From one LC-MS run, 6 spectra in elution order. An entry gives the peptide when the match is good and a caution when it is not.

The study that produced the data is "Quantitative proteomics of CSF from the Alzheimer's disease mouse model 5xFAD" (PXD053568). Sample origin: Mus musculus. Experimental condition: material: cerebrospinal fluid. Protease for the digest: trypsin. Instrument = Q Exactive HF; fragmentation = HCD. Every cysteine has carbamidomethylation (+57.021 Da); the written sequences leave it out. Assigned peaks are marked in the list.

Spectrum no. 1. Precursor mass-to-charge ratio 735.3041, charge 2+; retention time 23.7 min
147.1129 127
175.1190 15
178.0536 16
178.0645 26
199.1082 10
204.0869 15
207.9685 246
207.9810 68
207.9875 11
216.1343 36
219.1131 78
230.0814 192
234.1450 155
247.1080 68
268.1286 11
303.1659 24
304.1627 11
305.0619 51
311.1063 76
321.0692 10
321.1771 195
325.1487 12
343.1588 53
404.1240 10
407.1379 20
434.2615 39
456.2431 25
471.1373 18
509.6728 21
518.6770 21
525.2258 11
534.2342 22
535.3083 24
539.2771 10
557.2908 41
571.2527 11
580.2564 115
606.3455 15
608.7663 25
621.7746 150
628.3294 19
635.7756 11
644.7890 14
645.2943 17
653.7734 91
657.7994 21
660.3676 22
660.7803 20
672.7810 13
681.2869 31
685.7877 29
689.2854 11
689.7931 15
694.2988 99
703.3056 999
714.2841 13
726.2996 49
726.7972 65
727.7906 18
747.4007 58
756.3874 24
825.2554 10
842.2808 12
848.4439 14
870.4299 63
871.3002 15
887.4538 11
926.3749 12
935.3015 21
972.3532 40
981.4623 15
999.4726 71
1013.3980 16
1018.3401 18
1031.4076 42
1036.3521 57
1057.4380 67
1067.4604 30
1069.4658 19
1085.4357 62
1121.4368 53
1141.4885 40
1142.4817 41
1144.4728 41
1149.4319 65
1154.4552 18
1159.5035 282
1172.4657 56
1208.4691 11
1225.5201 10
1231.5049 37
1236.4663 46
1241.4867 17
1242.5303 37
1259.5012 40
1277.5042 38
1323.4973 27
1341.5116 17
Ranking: none found

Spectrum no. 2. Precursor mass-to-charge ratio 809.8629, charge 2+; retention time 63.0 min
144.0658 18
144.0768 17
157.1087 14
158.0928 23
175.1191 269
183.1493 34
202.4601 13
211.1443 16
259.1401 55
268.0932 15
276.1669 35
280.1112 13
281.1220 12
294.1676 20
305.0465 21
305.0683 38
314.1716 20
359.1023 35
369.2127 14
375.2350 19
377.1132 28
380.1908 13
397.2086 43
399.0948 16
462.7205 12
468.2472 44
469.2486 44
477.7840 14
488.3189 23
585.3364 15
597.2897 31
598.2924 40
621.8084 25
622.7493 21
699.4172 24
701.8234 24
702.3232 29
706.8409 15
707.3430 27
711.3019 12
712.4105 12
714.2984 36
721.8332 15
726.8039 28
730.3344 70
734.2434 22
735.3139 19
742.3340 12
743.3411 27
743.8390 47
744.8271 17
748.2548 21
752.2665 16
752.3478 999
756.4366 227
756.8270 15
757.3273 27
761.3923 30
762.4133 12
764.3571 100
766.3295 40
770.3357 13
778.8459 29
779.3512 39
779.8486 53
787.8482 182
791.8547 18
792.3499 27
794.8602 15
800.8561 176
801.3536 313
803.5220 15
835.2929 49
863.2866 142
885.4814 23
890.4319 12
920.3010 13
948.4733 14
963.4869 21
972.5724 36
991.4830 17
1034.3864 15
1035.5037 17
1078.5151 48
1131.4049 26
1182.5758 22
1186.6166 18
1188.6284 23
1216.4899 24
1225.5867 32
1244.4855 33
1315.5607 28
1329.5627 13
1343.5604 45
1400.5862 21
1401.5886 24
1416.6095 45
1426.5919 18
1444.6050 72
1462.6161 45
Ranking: unassigned

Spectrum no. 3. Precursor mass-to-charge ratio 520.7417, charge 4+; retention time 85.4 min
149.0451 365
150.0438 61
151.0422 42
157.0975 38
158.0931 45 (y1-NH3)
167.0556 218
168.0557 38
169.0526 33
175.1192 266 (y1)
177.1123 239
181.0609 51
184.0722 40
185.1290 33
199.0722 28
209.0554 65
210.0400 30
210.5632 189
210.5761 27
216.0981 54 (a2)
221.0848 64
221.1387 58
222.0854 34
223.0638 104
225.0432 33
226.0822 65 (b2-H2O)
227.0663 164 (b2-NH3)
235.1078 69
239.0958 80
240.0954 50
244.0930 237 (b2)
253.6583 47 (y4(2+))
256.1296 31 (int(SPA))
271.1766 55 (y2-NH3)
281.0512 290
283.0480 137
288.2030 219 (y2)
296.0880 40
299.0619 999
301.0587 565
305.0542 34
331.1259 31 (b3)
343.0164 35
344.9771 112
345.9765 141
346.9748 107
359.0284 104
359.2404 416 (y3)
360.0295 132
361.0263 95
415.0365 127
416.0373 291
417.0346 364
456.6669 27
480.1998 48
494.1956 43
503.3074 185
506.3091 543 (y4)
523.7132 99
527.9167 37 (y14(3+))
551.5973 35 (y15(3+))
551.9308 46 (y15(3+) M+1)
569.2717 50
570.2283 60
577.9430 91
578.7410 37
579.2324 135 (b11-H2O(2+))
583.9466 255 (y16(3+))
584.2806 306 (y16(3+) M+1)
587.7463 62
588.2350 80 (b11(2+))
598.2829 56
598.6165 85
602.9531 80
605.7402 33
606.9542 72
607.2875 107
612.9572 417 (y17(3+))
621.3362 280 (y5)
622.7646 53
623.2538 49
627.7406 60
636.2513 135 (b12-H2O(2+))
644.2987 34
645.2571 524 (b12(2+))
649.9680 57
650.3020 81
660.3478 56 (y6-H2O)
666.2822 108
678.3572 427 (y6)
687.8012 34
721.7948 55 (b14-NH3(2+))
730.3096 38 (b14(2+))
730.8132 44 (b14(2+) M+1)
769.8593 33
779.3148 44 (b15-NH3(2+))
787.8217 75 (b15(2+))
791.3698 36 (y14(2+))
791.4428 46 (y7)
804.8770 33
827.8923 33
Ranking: {"DQSPASHEIATNLGDFALR, carrying a calcium ion in place of two protons (+37.947 Da) at an undetermined site": "tentative", "DQSPASHEIATNLGDFAIR with a calcium ion in place of two protons (+37.947 Da); the site is not settled": "tentative"}

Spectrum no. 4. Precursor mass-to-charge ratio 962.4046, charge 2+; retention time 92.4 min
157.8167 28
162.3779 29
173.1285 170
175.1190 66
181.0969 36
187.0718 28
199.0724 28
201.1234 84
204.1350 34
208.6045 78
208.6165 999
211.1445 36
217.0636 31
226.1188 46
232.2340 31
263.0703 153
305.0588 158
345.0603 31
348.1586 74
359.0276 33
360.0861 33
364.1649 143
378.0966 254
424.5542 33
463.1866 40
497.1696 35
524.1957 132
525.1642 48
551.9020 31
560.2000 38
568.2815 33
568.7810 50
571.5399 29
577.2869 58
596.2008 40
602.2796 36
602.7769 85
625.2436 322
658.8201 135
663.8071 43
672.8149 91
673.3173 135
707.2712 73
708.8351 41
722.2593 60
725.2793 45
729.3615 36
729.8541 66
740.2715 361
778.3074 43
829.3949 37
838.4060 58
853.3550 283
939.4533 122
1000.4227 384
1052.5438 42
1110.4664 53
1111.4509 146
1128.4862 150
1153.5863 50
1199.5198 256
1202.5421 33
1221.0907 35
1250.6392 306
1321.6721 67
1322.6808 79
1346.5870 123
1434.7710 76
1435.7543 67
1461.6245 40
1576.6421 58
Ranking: unknown

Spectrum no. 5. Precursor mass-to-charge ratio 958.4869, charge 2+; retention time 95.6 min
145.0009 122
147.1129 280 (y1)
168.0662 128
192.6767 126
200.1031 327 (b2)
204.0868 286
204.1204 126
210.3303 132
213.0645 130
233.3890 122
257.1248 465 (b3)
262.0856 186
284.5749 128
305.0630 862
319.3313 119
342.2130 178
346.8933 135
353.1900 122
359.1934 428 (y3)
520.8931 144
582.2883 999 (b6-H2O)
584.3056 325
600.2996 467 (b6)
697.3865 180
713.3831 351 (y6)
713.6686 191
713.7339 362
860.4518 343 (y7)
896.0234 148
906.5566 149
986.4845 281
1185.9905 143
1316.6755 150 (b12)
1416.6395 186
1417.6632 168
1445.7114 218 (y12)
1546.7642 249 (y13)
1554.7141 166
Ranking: {"AQGLTEEDIVFLP(+15.99)QPDK": "leaning"}

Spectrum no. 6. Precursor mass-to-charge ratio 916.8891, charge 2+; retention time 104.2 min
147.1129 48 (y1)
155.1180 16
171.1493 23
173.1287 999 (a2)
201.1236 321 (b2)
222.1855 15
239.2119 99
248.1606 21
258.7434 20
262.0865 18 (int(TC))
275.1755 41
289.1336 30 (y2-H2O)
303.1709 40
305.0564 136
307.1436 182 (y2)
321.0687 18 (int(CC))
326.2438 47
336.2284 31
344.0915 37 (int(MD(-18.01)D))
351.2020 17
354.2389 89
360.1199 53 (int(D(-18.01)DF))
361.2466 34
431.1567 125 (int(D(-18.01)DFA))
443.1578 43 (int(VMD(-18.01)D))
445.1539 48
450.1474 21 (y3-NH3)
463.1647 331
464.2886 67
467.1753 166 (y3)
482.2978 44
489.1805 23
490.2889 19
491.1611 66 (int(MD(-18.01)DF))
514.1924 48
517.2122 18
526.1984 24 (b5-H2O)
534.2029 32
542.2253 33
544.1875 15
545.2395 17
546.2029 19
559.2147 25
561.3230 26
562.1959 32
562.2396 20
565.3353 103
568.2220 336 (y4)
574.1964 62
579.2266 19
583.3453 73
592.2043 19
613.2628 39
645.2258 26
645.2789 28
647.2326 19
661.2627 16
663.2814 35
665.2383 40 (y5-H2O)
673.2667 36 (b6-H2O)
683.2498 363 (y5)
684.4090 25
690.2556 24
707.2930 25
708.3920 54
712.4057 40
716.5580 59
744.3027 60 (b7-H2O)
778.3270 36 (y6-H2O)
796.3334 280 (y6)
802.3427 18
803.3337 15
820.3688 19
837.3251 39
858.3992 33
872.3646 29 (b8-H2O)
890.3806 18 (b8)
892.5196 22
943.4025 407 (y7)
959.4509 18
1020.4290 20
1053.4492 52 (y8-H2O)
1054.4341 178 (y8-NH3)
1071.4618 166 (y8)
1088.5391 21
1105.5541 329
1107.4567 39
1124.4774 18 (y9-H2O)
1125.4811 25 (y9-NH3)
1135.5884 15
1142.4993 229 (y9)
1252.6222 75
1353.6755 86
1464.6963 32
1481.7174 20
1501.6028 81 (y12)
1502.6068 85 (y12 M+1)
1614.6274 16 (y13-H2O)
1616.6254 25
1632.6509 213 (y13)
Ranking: {"TVMD(-18.01)DFAQFLDTCCK": "tentative", "TVMDD(-18.01)FAQFLDTCCK": "tentative"}
Organism: Mus musculus